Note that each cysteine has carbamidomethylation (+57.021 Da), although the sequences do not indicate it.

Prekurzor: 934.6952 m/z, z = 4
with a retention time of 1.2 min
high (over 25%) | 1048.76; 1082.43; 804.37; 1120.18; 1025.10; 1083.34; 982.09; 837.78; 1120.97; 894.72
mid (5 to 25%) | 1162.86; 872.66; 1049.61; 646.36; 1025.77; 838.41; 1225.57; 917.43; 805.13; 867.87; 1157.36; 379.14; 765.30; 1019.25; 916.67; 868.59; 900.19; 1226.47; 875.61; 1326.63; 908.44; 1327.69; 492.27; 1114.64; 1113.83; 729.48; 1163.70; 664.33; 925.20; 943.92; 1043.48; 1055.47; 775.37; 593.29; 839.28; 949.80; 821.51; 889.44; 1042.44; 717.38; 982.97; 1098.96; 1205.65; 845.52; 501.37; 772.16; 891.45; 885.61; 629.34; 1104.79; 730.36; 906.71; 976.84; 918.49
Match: SYQLTAEDFGLTPYHQDQLAGGTPEENRDILTR, probability 99%
Calculated monoisotopic mass: 3734.7812 Da
Mass error: -7.9 ppm
Bonds covered: 17 of 32
Measured neutral mass: 3734.752 Da
Residues whose order the peaks leave open: S1-Y2, Y14-Q16, G21-R33
Peak identities:
729.48 y13++
821.51 y15++
885.61 y16++
629.34 y17+++
1157.36 y20++
1205.65 y21++
804.37 y21+++
837.78 y22+++
875.61 y23+++
894.72 y24+++
982.09 y26+++
1025.10 y27+++
1082.43 y29+++
1120.18 y30+++
1162.86 y31+++
379.14 b3
492.27 b4
593.29 b5
664.33 b6
908.44 b8
1055.47 b9
1225.57 b11
1326.63 b12
1104.79 b19++
646.36 b6-H2O
775.37 b7-H2O
891.45 b8-NH3
917.43 b16-H2O++
765.30 a7 or y14++
1226.47 b11 iso1
1327.69 b12 iso1

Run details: Peptides were produced with trypsin as the protease. Mass spectrometer used: LTQ Orbitrap Velos. Fragment tolerance: 0.5 m/z.